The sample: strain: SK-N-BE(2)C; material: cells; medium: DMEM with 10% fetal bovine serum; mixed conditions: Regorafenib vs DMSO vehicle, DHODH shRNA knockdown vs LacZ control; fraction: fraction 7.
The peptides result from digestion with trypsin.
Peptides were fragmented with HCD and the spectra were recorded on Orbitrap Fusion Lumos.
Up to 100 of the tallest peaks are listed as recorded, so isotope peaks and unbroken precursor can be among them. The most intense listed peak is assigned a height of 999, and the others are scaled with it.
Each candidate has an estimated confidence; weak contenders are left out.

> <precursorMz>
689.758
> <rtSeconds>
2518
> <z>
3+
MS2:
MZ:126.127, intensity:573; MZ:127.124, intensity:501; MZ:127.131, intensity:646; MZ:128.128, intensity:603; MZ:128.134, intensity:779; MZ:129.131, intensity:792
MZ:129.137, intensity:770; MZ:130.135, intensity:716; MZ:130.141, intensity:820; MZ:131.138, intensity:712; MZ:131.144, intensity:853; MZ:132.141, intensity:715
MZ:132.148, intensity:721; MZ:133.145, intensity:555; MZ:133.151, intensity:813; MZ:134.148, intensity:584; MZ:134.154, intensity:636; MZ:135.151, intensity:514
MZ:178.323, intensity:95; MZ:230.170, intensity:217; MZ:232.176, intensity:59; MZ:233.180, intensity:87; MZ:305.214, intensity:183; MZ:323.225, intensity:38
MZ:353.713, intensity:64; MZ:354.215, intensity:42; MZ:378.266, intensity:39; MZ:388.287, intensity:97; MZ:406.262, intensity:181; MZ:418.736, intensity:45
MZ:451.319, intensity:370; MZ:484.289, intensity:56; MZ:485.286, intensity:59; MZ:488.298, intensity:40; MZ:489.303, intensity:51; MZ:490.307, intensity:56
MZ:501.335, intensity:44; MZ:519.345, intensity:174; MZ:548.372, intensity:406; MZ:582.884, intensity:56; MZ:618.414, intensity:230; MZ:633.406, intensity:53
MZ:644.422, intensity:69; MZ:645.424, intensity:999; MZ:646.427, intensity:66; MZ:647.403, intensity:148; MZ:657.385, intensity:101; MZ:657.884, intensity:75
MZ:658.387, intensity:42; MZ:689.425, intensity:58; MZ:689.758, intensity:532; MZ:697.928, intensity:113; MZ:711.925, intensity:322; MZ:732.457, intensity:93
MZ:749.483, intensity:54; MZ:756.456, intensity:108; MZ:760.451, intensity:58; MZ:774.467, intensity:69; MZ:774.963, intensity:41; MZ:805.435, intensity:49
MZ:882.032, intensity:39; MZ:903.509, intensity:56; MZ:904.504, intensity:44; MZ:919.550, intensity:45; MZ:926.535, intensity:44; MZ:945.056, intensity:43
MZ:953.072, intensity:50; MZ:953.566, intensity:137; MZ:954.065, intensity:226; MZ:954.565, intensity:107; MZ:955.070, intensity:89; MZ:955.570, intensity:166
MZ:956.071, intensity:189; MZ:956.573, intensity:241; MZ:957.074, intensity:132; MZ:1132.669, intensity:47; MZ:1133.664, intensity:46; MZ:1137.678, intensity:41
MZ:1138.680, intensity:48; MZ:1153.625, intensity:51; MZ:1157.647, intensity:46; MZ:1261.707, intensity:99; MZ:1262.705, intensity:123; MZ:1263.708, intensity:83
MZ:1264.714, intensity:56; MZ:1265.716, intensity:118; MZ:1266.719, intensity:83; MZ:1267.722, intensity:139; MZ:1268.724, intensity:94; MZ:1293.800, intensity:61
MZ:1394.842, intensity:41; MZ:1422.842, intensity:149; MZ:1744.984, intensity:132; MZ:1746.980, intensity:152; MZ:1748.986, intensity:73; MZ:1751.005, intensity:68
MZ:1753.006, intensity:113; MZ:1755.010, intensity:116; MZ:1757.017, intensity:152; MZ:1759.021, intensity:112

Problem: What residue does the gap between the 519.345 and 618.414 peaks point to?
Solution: Observed difference: 99.069. Matching residue: valine (V). Residue mass: 99.068.

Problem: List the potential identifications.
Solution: (+304.21)-TLVNK(+304.21)EEPPK(+304.21)
Confidence: 99%

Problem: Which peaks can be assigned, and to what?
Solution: 645.424 (y(3)), 131.144 (reporter), 130.141 (reporter), 133.151 (reporter), 129.131 (reporter), 128.134 (reporter), 129.137 (reporter), 132.148 (reporter), 130.135 (reporter), 132.141 (reporter), 131.138 (reporter), 127.131 (reporter), 134.154 (reporter), 128.128 (reporter), 134.148 (reporter), 126.127 (reporter), 133.145 (reporter), 689.758 (parent+++), 135.151 (reporter), 127.124 (reporter), 548.372 (y(2)), 451.319 (y(1)), 711.925 (b(7)++), 618.414 (b(3)), 305.214 (intact tag), 406.262 (b(1)), 519.345 (b(2)), 1422.842 (b(7)), 647.403 (b(6)++), 756.456 (y(4)-H2O), 732.457 (b(4)), 774.467 (y(4)), 646.427 (y(3) isotope), 1293.800 (b(6)), 760.451 (b(8)++), 582.884 (b(5)++), 903.509 (y(5)), 805.435 (internal-NK(+304.21)EE), 904.504 (y(5) isotope), 501.335 (b(2)-H2O), 1394.842 (a(7)), 378.266 (a(1))

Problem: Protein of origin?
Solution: Polymerase delta-interacting protein 3 (POLDIP3, Q9BY77), residues 256 to 265.